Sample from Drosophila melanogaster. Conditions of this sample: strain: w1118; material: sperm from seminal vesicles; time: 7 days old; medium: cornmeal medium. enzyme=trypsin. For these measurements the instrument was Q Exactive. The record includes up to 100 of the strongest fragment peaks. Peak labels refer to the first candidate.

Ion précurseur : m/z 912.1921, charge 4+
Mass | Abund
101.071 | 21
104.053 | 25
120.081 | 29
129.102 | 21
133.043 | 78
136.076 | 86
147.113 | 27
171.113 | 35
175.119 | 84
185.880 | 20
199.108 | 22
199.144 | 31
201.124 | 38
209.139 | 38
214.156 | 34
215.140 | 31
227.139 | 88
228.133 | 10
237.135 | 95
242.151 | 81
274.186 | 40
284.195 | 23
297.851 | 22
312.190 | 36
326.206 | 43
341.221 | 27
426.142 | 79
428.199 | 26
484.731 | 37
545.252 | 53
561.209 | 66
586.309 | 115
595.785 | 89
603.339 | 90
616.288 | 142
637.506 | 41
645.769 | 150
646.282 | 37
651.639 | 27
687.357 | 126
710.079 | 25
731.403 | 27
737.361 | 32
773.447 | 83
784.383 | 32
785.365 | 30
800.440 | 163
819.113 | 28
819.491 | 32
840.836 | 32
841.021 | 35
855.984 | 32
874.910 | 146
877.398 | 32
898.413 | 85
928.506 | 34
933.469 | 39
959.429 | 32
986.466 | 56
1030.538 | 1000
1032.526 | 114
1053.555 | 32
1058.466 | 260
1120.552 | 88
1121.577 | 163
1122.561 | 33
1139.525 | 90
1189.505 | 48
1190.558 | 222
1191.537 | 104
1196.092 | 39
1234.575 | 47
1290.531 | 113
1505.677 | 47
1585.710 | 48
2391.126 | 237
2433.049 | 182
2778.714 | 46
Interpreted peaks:
  101.071 immonium Q
  104.053 immonium M
  133.043 immonium C(cam)
  171.113 VA internal
  175.119 y1
  199.108 TP internal
  201.124 SL internal
  215.140 TI internal
  242.151 AAV internal
  274.186 y2
  284.195 IVA internal
  312.190 PTI internal
  545.252 b4
  586.309 y5-17
  595.785 y10(2+)
  603.339 y5
  616.288 b5
  645.769 b11(2+)
  773.447 y7
  784.383 b7
  877.398 b16-18(2+)
  898.413 b8
  933.469 y8
  1030.538 y9
  1058.466 b9
  1121.577 y21-17(2+)
  1189.505 b10
  1190.558 y10
  1290.531 b11
Putative IDs:
1. RLC(+57.02)DAPANC(+57.02)MTPTIVAQAAVDSLC(+57.02)PC(+57.02)GITVEVR 90%
PTMs: carbamidomethylation on C3, carbamidomethylation on C9, carbamidomethylation on C24 and carbamidomethylation on C26
Formula: C150H253N45O50S5
Calculated monoisotopic mass: 3644.7242 Da
Explained intensity: 53%
Bond coverage: 14 of 32
From protein: Cytosol aminopeptidase (S-Lap3, Q961W5)
Location: 215-247
Measured neutral mass: 3644.739 Da
Stretches of unproven order: R1-D4, P6-A7, P12-L23, G27-I28, T29-E31